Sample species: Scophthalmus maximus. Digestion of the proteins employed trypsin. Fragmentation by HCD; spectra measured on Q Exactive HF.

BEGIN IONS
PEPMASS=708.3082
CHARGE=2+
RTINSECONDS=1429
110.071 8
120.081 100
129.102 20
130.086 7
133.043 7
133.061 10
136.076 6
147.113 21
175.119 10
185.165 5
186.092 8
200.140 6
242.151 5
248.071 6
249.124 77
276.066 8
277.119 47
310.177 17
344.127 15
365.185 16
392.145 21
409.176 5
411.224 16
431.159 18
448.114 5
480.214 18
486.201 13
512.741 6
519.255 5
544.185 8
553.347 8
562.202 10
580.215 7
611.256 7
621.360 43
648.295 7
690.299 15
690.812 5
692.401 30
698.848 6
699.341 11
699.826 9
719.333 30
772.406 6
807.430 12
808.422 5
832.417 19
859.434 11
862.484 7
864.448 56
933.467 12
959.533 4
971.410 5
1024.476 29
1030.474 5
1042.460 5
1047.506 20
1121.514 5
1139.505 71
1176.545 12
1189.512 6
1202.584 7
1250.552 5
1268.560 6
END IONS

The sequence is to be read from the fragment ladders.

Converting the precursor at m/z 708.3082 (2+) to neutral mass gives 1414.602 Da.

From the C-terminus, the y series, with water plus one proton (19.018) as its origin:
y1 147.113: +128.095 = K
y2 310.177: +163.064 = Y
y3 411.224: +101.047 = T
y5 621.360: +210.136 = perhaps L/I + P (order unknown)
y6 692.401: +71.041 = A
y7 807.430: +115.029 = D
y8 864.448: +57.018 = G
y9 1024.476: +160.028 = C(+57.02)
y10 1139.505: +115.029 = D
Spacing between the final y ion and MH+: 276.10 = perhaps E + F (order unknown)

b series, read from the N-terminus, beginning at a proton (1.007):
b2 277.119: +276.112 = perhaps E + F (order unknown)
b3 392.145: +115.026 = D

Combined: {276.112}DC(cam)GDA{210.136}TYK. These steps give only the mass of each gap.

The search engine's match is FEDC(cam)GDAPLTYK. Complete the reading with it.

276.112: FE, 276.111 by calculation
210.136: PL, 210.137 by calculation
The peptide's calculated mass is 1414.607 Da.

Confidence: high, 99%
Peaks accounted for: Imm-F 120.081, a2 249.124, y10 1139.505, y8 864.448, b2 277.119, y5 621.360, y6 692.401, y9 1024.476, b3 392.145, y1 147.113, y1-H2O 129.102, y2 310.177, y3 411.224, y7 807.430, internal-DC(cam) 276.066, Imm-C(cam) 133.043, y1-NH3 130.086, Imm-Y 136.076, internal-DC(cam)-CO 248.071, y9(2+) 512.741, internal-DC(cam)GD 448.114